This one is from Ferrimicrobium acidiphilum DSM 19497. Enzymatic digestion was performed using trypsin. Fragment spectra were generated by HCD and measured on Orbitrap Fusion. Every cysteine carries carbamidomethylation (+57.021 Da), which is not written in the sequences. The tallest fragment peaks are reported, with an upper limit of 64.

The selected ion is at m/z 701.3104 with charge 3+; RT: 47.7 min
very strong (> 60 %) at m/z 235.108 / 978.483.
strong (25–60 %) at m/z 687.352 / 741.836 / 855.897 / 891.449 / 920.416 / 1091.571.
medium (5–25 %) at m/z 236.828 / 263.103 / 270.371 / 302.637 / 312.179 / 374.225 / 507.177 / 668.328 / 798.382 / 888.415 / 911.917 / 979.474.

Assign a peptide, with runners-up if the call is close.
1. DFEDIM[+15.9949]DEISGFFEVHR (99%)

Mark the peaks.
312.18 (y2 +HR), 687.35 (y5 +FEV), 891.45 (y7 +GF), 978.48 (y8 +S), 1091.57 (y9 +I), 668.33 (y11 2+ +DE), 741.84 (y12 2+ +M[+15.9949]), 798.38 (y13 2+ +I), 855.90 (y14 2+ +D), 920.42 (y15 2+ +E), 263.10 (b2 +DF), 507.18 (b4 +ED), 888.42 (y15-CH4SO 2+), 235.11 (a2)

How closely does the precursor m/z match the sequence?
By calculation the m/z is 701.3106, which means an error of -0.2 ppm.

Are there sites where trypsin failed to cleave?
Count: 0.